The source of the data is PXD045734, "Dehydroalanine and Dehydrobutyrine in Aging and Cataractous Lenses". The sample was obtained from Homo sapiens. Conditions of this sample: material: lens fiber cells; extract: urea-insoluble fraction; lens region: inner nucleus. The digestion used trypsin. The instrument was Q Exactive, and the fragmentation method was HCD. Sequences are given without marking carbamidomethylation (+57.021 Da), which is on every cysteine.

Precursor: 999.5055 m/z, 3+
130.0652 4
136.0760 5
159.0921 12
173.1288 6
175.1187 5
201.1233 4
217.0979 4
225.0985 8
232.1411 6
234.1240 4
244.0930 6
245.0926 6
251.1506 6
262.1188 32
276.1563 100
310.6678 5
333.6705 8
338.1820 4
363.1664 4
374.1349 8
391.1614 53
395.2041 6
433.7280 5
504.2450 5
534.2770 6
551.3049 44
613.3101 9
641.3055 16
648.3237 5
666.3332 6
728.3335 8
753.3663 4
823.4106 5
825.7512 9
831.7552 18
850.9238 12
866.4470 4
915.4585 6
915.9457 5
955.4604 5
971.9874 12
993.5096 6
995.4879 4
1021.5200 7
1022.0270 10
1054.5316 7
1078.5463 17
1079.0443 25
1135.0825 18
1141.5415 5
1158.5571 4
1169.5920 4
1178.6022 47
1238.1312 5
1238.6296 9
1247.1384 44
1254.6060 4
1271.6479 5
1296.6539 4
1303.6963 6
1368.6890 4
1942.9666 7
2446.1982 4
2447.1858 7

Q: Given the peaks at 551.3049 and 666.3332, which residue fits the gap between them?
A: Peak-to-peak difference 115.0283; matches asparagine (N) with deamidation, residue mass 115.0269.

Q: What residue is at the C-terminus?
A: Arginine, R.

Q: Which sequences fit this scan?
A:
1) FNEIHSLNVLEGSWVLYELSN(deam)YRGR - 0.99

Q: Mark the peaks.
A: y1 at 175.1187, y2 at 232.1411, y4 at 551.3049, y4²⁺ at 276.1563, y5 at 666.3332, y5²⁺ at 333.6705, y6 at 753.3663, y7 at 866.4470, y7²⁺ at 433.7280, y8 at 995.4879, y9 at 1158.5571, y10 at 1271.6479, y14²⁺ at 850.9238, y16 at 1942.9666, y16²⁺ at 971.9874, y17²⁺ at 1021.5200, y18²⁺ at 1078.5463, y19²⁺ at 1135.0825, y20²⁺ at 1178.6022, y21²⁺ at 1247.1384, b2 at 262.1188, b3 at 391.1614, b4 at 504.2450, b5 at 641.3055, b6 at 728.3335, b8 at 955.4604, b9 at 1054.5316, b11 at 1296.6539, b21 at 2446.1982, y4-NH3 at 534.2770, y9-NH3 at 1141.5415, y10-NH3 at 1254.6060, y20-H2O²⁺ at 1169.5920, y21-H2O²⁺ at 1238.1312, y21-NH3²⁺ at 1238.6296, b2-NH3 at 245.0926, b3-NH3 at 374.1349, b7-H2O at 823.4106, a2 at 234.1240, a3 at 363.1664, a5 at 613.3101, precursor-H2O³⁺ at 993.5096, SL-CO internal at 173.1288, SL internal at 201.1233, HS internal at 225.0985, NE internal at 244.0930, IH internal at 251.1506, IHS internal at 338.1820, imm. Y at 136.0760, imm. W at 159.0921, y17²⁺ M+1 at 1022.0270, y18²⁺ M+1 at 1079.0443, b21 M+1 at 2447.1858

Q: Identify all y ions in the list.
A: y1, y2, y4, y5, y6, y7, y8, y9, y10, y14, y16, y17, y18, y19, y20 and y21.